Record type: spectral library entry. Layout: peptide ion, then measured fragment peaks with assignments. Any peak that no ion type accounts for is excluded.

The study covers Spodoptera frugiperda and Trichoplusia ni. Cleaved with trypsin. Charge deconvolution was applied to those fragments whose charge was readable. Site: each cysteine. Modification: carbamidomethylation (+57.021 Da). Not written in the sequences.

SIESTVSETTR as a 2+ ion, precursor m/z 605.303
1) mass:173.129 | i:886 | assignment:a2
2) mass:175.120 | i:58 | assignment:y1
3) mass:199.073 | i:11 | assignment:int ES-H2O
4) mass:201.123 | i:269 | assignment:b2
5) mass:217.082 | i:17 | assignment:int ES
6) mass:276.167 | i:14 | assignment:y2
7) mass:330.167 | i:69 | assignment:b3
8) mass:377.216 | i:19 | assignment:y3
9) mass:388.202 | i:53 | assignment:y7-H2O++
10) mass:500.235 | i:16 | assignment:b5-H2O
11) mass:506.261 | i:50 | assignment:y4
12) mass:575.279 | i:12 | assignment:y5-H2O
13) mass:593.289 | i:502 | assignment:y5
14) mass:692.359 | i:301 | assignment:y6
15) mass:793.406 | i:250 | assignment:y7
16) mass:862.422 | i:18 | assignment:y8-H2O
17) mass:880.437 | i:614 | assignment:y8
18) mass:991.471 | i:182 | assignment:y9-H2O
19) mass:1009.480 | i:1000 | assignment:y9
Confidence: 99%

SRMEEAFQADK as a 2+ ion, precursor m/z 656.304
1) mass:129.102 | i:73 | assignment:y1-H2O
2) mass:130.086 | i:34 | assignment:y1-NH3
3) mass:147.113 | i:35 | assignment:y1
4) mass:262.140 | i:53 | assignment:y2
5) mass:333.178 | i:48 | assignment:y3
6) mass:444.211 | i:38 | assignment:y4-NH3
7) mass:704.306 | i:116 | assignment:b6
8) mass:851.375 | i:55 | assignment:b7
9) mass:979.431 | i:97 | assignment:b8
10) mass:1165.491 | i:60 | assignment:b10
11) mass:1311.596 | i:1000 | assignment:precursor
Confidence: 99%

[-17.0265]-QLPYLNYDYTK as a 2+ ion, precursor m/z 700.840
1) mass:136.076 | i:240 | assignment:Y immonium
2) mass:197.130 | i:325 | assignment:a2
3) mass:233.128 | i:1000 | assignment:int PY-CO
4) mass:261.123 | i:272 | assignment:int PY
5) mass:322.178 | i:269 | assignment:b3
6) mass:588.784 | i:285 | assignment:y9++
7) mass:689.305 | i:215 | assignment:y5
8) mass:803.364 | i:383 | assignment:y6
9) mass:916.440 | i:473 | assignment:y7
10) mass:1079.511 | i:473 | assignment:y8
Confidence: 99%

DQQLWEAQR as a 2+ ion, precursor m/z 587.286
1) mass:159.092 | i:50 | assignment:W immonium
2) mass:175.119 | i:99 | assignment:y1
3) mass:216.098 | i:39 | assignment:a2
4) mass:226.082 | i:49 | assignment:b2-H2O
5) mass:227.066 | i:82 | assignment:b2-NH3
6) mass:244.093 | i:341 | assignment:b2
7) mass:286.151 | i:34 | assignment:y2-NH3
8) mass:303.178 | i:36 | assignment:y2
9) mass:355.125 | i:102 | assignment:b3-NH3
10) mass:357.186 | i:17 | assignment:y3-NH3
11) mass:372.152 | i:294 | assignment:b3
12) mass:374.215 | i:205 | assignment:y3
13) mass:485.239 | i:113 | assignment:b4
14) mass:503.258 | i:338 | assignment:y4
15) mass:671.314 | i:15 | assignment:b5
16) mass:672.307 | i:38 | assignment:y5-NH3
17) mass:689.337 | i:1000 | assignment:y5
18) mass:802.421 | i:677 | assignment:y6
19) mass:912.469 | i:120 | assignment:y7-H2O
20) mass:913.455 | i:172 | assignment:y7-NH3
21) mass:930.479 | i:614 | assignment:y7
Confidence: 99%